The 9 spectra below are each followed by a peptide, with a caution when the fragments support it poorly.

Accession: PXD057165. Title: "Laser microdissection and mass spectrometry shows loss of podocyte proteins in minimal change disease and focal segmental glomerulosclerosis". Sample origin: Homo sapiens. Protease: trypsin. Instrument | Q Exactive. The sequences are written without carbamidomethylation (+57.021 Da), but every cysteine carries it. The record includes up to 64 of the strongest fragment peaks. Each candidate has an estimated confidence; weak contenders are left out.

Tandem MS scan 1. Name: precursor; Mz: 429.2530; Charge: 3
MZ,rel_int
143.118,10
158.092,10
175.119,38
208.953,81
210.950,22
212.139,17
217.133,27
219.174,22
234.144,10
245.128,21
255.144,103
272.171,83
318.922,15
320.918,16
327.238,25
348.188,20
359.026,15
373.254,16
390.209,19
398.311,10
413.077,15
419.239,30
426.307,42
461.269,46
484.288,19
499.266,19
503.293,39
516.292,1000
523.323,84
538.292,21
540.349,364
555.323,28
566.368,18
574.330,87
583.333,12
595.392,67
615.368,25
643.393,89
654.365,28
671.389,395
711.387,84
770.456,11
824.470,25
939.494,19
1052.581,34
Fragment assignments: y1-NH3 at 158.092, y1 at 175.119, internal-PF-CO at 217.133, internal-PF at 245.128, y2-NH3 at 255.144, y2 at 272.171, b3 at 327.238, a4 at 398.311, y3 at 419.239, b4 at 426.307, y4-NH3 at 499.266, y4 at 516.292, b5-NH3 at 523.323, b5 at 540.349, a6 at 643.393, b6-NH3 at 654.365, b6 at 671.389, b7 at 770.456
Peptide: K(+14.02)LAVNMVPFPR (good)
Modified residues: methylation on K1
Chemical formula: C60H100N16O13S
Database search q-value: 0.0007
Order not fixed by the main ion series: K1-A3

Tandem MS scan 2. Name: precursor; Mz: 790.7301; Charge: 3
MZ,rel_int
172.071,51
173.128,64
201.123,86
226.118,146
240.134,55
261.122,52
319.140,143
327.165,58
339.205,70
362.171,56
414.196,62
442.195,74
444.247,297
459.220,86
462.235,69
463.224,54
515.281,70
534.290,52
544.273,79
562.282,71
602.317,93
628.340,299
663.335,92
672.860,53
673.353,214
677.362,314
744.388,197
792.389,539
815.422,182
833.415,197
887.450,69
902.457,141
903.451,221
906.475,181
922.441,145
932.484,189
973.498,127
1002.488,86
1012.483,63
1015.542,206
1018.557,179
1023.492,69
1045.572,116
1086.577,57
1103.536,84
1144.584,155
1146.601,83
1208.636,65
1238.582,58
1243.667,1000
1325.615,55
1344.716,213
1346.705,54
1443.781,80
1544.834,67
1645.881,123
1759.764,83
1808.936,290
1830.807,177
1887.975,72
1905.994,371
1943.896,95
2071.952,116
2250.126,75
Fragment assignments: none made
Peptide: no confident match

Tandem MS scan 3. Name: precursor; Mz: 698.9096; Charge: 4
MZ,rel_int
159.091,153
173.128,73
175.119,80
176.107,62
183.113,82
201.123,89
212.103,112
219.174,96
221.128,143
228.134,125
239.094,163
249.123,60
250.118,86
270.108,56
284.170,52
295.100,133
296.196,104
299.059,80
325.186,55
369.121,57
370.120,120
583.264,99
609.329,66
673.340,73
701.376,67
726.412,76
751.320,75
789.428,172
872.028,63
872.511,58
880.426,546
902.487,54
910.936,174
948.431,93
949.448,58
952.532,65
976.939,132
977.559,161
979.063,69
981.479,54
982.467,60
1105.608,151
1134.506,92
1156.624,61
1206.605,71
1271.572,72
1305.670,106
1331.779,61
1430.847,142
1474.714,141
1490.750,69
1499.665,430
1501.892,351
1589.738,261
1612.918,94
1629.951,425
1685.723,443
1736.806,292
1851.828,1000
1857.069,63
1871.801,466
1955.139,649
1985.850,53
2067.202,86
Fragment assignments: a2 at 173.128, b2-H2O at 183.113, b2 at 201.123, y2 at 284.170, b3-H2O at 296.196, internal-LPN at 325.186, b7-H2O at 609.329, b8 at 726.412, y15(2+) at 872.028, y17(2+) at 977.559, y9 at 1105.608, y11 at 1331.779, y12 at 1430.847, y13 at 1501.892, y14-NH3 at 1612.918, y14 at 1629.951, y16 at 1857.069, y18 at 2067.202
Peptide: VTIAQGGVLPNIQAVLLPK(+14.02)KTESHHK (speculative); or VTIAQGGVLPNIQAVLLPKK(+14.02)TESHHK (speculative)
The fragments leave the site open.

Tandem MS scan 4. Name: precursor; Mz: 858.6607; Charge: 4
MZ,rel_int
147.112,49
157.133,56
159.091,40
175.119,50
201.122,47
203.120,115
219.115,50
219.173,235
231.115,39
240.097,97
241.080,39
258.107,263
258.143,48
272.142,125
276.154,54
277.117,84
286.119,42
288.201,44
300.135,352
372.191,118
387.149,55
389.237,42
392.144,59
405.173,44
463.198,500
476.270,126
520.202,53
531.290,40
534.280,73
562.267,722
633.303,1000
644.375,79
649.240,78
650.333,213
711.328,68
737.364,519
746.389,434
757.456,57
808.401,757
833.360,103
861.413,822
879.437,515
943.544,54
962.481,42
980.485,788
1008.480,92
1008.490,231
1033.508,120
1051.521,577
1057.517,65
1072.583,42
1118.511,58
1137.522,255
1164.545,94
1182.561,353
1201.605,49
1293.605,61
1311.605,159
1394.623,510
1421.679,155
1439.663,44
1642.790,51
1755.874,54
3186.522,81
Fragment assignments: none made
Peptide: no reliable match

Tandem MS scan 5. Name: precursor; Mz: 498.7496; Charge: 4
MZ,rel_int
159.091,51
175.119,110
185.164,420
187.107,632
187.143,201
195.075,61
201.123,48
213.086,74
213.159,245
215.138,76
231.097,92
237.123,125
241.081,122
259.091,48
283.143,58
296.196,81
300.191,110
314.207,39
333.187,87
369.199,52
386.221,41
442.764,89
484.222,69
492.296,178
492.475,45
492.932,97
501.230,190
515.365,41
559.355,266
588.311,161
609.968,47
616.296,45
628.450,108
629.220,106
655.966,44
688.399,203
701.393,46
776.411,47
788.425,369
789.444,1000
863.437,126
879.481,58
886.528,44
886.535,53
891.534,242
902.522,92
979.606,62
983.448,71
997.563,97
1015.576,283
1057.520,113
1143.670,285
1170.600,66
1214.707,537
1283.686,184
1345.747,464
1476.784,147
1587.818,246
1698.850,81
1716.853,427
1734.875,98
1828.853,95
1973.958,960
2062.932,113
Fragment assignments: y1 at 175.119, b2-NH3 at 241.081, y12(3+) at 492.932, y4 at 515.365, y5 at 628.450, b5-H2O at 629.220, y7 at 886.535, y8-H2O at 997.563, y8 at 1015.576, y9 at 1143.670, y10 at 1214.707, y11 at 1345.747, y12 at 1476.784, y13-H2O at 1587.818, y14-H2O at 1716.853, y14 at 1734.875
Peptide: QEEEMMAKEEELVK(+14.02)VR (good)
Modified residues: methylation on K14
Chemical formula: C83H142N22O30S2
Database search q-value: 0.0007
Protein match: Myosin-9 (MYH9, P35579)
Order not fixed by the main ion series: Q1-E2, V13-V15

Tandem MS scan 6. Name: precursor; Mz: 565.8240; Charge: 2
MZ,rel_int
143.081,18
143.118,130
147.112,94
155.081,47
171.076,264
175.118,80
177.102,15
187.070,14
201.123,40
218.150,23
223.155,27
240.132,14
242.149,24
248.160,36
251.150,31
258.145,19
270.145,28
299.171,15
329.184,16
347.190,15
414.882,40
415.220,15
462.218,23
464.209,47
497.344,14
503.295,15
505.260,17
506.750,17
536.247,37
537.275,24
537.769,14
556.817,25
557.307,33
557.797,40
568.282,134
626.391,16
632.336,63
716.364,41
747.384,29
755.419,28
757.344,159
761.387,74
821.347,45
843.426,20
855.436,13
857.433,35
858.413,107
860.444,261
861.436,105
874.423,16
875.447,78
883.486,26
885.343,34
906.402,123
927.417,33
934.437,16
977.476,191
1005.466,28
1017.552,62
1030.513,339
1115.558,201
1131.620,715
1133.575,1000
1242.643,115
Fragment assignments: y1 at 147.112, y2 at 248.160, b4 at 497.344, y4 at 505.260, precursor-H2O(2+) at 556.817, precursor-NH3(2+) at 557.307, b5 at 626.391, y6 at 747.384, b6 at 755.419, y7-H2O at 857.433, y7-NH3 at 858.413, y7 at 875.447, b7 at 883.486, y8 at 1017.552
Peptide: LK(+14.02)QIEEQTK (tentative)

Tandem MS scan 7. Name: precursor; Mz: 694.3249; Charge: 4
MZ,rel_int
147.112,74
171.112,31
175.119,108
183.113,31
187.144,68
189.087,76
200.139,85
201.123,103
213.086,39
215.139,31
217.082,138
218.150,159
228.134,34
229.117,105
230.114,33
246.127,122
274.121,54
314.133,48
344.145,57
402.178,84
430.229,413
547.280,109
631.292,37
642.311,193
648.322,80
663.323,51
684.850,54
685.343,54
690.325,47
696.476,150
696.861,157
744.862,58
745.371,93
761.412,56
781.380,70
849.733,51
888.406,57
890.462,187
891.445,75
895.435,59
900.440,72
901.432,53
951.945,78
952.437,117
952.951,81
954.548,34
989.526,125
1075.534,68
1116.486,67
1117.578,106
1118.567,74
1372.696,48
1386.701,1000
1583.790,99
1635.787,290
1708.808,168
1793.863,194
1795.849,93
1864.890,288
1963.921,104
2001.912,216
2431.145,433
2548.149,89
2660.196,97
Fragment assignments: none made
Peptide: no peptide assigned

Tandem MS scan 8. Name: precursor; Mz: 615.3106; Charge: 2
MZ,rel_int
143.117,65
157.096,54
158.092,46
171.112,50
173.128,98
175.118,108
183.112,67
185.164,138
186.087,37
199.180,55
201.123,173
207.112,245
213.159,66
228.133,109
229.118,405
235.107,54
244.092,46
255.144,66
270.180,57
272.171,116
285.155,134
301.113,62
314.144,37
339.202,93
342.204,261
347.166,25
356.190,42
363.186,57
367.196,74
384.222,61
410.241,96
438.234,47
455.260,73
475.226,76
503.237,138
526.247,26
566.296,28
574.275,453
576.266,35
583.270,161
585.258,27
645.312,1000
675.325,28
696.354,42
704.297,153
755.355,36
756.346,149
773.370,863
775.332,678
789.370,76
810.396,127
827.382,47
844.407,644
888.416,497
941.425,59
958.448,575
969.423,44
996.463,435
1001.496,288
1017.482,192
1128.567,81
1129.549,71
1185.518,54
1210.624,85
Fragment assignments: y1-NH3 at 158.092, y1 at 175.118, a2 at 201.123, b2 at 229.118, internal-AND at 301.113, b3 at 342.204, y3 at 347.166, y4 at 475.226, y6 at 704.297, y7 at 775.332, y8 at 888.416, y9 at 1001.496
Peptide: VEIIANDQGN(+0.98)R (fair); or VEILANDQGN(+0.98)R (speculative)
The I/L forms fit the peaks equally well.

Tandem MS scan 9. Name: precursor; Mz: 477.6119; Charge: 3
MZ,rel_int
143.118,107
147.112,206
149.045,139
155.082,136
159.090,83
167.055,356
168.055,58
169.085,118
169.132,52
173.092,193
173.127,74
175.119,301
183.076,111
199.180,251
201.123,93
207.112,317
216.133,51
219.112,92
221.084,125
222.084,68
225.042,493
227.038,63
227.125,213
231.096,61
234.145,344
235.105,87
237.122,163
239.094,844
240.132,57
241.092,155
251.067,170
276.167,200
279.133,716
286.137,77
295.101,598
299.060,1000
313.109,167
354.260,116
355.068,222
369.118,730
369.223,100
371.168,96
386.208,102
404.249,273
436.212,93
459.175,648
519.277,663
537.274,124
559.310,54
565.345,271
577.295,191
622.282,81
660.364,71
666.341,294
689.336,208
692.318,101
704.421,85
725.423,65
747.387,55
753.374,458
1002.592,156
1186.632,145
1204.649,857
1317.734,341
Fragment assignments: y1 at 175.119, a2 at 199.180, y2 at 276.167, y9(2+) at 559.310, y8 at 1002.592, y10-H2O at 1186.632, y10 at 1204.649, y11 at 1317.734
Peptide: LLSDK(+14.02)LK(+14.02)EAETR (tentative); or LLSDK(+14.02)LKE(+14.02)AETR (speculative); or LLSDK(+14.02)LKEAE(+14.02)TR (speculative)
The fragments leave the site open.